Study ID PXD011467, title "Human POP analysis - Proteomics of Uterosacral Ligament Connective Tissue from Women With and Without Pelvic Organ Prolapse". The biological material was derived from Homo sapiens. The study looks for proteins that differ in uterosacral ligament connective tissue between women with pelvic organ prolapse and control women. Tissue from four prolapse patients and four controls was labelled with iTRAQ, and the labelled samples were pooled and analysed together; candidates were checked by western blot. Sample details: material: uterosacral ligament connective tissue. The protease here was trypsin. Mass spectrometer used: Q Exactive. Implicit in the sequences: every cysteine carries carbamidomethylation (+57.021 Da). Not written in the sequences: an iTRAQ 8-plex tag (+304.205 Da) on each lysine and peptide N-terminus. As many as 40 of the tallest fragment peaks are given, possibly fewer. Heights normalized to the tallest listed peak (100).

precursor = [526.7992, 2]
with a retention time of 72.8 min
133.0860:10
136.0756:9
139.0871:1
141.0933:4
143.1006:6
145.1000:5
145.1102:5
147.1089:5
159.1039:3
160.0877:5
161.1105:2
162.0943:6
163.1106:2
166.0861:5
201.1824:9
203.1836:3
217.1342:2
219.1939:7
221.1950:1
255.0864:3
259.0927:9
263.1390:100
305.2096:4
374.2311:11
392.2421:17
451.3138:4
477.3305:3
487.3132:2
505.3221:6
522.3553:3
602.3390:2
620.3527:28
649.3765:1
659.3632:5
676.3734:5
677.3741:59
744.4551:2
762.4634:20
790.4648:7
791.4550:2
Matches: {"SLDGIPF": "firm, 99%"}
Modified residues: only the fixed ones; Chemical formula: C42[13C]7H77N10[15N]O14; Matched intensity: 68%; Cleavages seen: 6 of 6; Neutral mass: 1051.584 Da; Termini: one end was not made by the enzyme; Order not fixed by the main ion series: none
Peaks accounted for: 166.0861 -> y(1), 263.1390 -> y(2), 305.2096 -> cleaved tag, 392.2421 -> b(1), 477.3305 -> a(2), 487.3132 -> b(2)-H2O, 505.3221 -> b(2), 602.3390 -> b(3)-H2O, 620.3527 -> b(3), 649.3765 -> a(4), 659.3632 -> b(4)-H2O, 677.3741 -> b(4), 762.4634 -> a(5), 790.4648 -> b(5)